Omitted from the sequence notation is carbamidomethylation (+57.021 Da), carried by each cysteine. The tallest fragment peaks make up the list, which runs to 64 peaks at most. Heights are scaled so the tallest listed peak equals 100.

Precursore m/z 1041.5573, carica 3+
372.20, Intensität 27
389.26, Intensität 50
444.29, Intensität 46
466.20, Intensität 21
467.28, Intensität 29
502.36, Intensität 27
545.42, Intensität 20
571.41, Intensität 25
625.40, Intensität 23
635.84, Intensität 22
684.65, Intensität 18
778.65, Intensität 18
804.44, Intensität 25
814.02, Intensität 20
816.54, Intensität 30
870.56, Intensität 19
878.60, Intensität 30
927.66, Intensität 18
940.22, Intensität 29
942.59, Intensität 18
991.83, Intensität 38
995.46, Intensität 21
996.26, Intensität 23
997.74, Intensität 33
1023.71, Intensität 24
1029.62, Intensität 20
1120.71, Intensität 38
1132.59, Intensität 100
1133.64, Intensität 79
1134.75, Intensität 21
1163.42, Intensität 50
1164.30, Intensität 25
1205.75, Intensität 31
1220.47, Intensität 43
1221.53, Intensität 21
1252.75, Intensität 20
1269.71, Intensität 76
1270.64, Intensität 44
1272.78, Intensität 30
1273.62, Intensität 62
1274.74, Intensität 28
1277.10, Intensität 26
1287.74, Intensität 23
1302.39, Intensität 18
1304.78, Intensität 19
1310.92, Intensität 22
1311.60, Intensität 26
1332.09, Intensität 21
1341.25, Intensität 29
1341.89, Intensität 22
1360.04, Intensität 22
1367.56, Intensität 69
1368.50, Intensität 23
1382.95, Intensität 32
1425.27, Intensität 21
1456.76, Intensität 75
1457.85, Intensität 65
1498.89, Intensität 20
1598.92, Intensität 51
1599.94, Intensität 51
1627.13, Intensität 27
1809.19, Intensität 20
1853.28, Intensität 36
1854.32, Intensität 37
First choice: LAEQELIETSERVQLLHSQN(+0.98)TSLINQK - very low or LAEQELIETSERVQLLHSQNTSLIN(+0.98)QK - very low or LAEQELIETSERVQLLHSQ(+0.98)NTSLINQK - very low or LAEQELIETSERVQLLHSQNTSLINQ(+0.98)K - very low
Positional isomers that this scan does not fully resolve.
Peaks accounted for, taking the likeliest candidate: y3 = 389.26; y4 = 502.36; y11 2+ = 635.84; y20 2+ = 1163.42; y21 2+ = 1220.47; y22 2+ = 1277.10; y23 2+ = 1341.25; b5 = 571.41; b13 = 1498.89; b14 = 1627.13; b15 2+ = 870.56; b16 = 1853.28; b17 2+ = 995.46; b23 2+ = 1311.60; b24 2+ = 1367.56; y3-NH3 = 372.20; y9-NH3 = 1029.62; y11-H2O = 1252.75; b23-H2O 2+ = 1302.39; b14 2+ or y21 3+ = 814.02; b16 13C = 1854.32

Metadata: Sample from Mus musculus. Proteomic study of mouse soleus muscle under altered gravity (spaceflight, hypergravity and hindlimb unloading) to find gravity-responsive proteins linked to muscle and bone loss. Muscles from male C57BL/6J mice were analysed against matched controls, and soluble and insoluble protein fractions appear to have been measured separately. Digestion enzyme: trypsin. Acquisition: CID on LTQ Orbitrap Elite. Expect fragment mass errors of up to 0.5 m/z.